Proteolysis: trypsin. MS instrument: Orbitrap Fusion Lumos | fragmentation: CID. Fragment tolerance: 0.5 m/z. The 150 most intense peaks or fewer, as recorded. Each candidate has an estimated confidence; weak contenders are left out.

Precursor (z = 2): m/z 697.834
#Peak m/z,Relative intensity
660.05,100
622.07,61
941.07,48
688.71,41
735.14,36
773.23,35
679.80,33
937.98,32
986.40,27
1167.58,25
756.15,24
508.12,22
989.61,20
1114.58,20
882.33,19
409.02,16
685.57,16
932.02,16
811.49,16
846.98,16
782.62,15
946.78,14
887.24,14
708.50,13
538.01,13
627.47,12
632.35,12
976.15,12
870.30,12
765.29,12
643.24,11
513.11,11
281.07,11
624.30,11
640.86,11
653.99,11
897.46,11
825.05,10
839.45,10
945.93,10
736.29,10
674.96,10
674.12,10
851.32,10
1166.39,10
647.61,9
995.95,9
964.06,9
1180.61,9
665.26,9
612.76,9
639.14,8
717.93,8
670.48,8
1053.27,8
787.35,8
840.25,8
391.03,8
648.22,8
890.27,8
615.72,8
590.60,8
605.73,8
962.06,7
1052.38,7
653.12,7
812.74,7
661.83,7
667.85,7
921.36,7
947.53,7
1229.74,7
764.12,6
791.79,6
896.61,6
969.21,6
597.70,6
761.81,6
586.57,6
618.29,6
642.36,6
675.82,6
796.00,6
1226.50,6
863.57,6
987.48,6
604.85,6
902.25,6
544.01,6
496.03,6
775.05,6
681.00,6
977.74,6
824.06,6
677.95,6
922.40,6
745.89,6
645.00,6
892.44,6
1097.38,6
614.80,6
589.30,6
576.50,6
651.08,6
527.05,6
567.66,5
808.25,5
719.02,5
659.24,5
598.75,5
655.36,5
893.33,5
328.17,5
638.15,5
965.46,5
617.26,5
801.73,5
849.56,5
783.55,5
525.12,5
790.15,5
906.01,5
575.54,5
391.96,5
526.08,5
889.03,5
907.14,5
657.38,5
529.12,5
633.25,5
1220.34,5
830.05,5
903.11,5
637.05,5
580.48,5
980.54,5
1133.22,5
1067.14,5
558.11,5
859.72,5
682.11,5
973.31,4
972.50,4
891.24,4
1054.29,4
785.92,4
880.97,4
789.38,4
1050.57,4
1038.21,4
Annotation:
ion	m/z
y2	281.07
y3	409.02
y4	508.12
y5	622.07
y6	735.14
y7	882.33
b3	328.17
b5	513.11
b6	660.05
b7	773.23
b8	887.24
b9	986.40
b10	1114.58
b5-NH3	496.03
b6-NH3	643.24
b7-NH3	756.15
b8-NH3	870.30
b10-NH3	1097.38
parent-H2O^2	688.71
y6 iso1	736.29
b9 iso1	987.48
Proposed sequence: VVEANFLNVQDM(+15.99)
Confidence: near certain, 99%
Mods: oxidation on M12; Matched intensity: 32%; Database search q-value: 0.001; Termini: one end was not made by the enzyme